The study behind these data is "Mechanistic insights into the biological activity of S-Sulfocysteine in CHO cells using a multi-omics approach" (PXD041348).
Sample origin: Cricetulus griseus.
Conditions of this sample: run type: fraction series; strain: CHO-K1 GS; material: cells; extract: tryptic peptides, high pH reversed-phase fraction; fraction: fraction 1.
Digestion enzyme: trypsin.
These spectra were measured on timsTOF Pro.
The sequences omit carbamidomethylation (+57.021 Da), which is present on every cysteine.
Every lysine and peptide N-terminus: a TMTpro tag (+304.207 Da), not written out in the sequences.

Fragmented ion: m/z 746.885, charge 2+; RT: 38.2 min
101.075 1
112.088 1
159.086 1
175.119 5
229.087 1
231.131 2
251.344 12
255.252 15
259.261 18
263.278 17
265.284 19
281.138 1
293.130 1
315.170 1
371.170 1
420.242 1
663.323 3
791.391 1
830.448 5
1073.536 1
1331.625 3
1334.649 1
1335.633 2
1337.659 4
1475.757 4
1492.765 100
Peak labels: 175.119 = y1 | 830.448 = y7 | 1073.536 = y9 | 420.242 = b1 | 663.323 = b3 | 791.391 = b4 | 1492.765 = parent | 112.088 = R-NH3 immonium
Sequence: DQDQTGQLQR
Est. probability: 90%
Could also be: none found
Mods: only the fixed ones
Molecular formula: C54[13C]7H102N18[15N]2O23
Calculated mass: 1491.7602 Da
Explained intensity: 53%
Species: Cricetulus griseus
Neutral mass: 1491.755 Da
Order not fixed by the main ion series: Q2-D3, T5-Q9